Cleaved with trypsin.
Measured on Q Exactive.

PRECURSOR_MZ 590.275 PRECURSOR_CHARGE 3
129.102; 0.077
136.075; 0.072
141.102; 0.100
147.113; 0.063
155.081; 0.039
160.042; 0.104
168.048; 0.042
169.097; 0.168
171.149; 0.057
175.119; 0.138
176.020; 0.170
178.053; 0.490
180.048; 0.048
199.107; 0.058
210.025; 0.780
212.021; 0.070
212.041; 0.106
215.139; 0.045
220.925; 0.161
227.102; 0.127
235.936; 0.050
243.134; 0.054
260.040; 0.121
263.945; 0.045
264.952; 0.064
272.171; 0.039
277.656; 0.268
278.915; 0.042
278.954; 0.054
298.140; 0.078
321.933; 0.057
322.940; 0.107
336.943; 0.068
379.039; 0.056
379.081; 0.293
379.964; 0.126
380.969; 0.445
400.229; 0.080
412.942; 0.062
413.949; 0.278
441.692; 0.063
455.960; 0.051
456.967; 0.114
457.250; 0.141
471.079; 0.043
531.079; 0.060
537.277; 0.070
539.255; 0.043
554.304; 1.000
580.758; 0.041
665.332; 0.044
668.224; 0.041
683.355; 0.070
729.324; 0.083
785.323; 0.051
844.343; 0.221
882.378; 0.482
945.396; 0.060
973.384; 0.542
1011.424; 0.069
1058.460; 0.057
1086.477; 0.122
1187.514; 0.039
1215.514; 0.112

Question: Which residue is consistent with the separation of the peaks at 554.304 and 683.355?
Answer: Observed 129.051, residue mass 129.043, matched to glutamate (E).

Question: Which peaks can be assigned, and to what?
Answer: 175.12 -> y1 +R, 400.23 -> y3 +PQ, 457.25 -> y4 +G, 554.30 -> y5 +P, 277.66 -> y5++, 683.36 -> y6 +E, 729.32 -> b6, 844.34 -> b7 +D, 973.38 -> b8 +E, 1086.48 -> b9 +L, 1215.51 -> b10 +E, 537.28 -> y5-NH3, 665.33 -> y6-H2O, 945.40 -> a8, 1187.51 -> a10

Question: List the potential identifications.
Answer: VRNEDDDELEPGPQR
Assignment confidence: very strong

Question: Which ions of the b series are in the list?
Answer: b6, b7, b8, b9 and b10.

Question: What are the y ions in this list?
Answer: y1, y3, y4, y5 and y6.